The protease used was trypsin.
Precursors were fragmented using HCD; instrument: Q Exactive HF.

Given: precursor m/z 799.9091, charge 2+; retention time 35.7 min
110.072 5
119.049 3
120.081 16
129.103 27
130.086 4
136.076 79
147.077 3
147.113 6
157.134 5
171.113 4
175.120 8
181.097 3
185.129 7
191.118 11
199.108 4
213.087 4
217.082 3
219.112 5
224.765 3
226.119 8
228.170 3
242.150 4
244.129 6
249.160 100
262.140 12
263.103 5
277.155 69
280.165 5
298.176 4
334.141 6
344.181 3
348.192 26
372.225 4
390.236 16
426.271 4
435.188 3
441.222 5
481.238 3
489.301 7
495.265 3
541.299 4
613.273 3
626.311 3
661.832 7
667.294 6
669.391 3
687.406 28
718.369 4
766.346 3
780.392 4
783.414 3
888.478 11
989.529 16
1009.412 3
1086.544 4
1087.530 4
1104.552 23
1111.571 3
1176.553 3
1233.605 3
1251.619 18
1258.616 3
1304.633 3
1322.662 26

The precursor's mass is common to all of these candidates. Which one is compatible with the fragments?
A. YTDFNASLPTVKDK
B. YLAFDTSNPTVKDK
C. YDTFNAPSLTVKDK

Candidate B, YLAFDTSNPTVKDK. The b and y ions that match come to 6 for A, 16 for B and 5 for C.

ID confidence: 99%
Ions assigned:
- 120.081: Imm-F
- 129.103: y1-H2O
- 130.086: y1-NH3
- 136.076: Imm-Y
- 147.113: y1
- 157.134: internal LA-CO
- 171.113: internal PT-CO
- 181.097: internal PT-H2O
- 185.129: internal LA
- 191.118: internal AF-CO
- 199.108: internal PT
- 217.082: internal DT
- 219.112: internal AF
- 228.170: internal VK
- 244.129: y2-H2O
- 249.160: a2
- 262.140: y2
- 263.103: internal FD
- 277.155: b2
- 280.165: internal PTV-H2O
- 298.176: internal PTV
- 334.141: internal AFD
- 348.192: b3
- 372.225: y3-H2O
- 390.236: y3
- 426.271: internal PTVK
- 435.188: internal AFDT
- 489.301: y4
- 495.265: b4
- 541.299: internal PTVKD
- 626.311: y11²⁺
- 661.832: y12²⁺
- 669.391: y6-H2O
- 687.406: y6
- 718.369: y13²⁺
- 888.478: y8
- 989.529: y9
- 1086.544: y10-H2O
- 1087.530: y10-NH3
- 1104.552: y10
- 1233.605: y11-H2O
- 1251.619: y11
- 1322.662: y12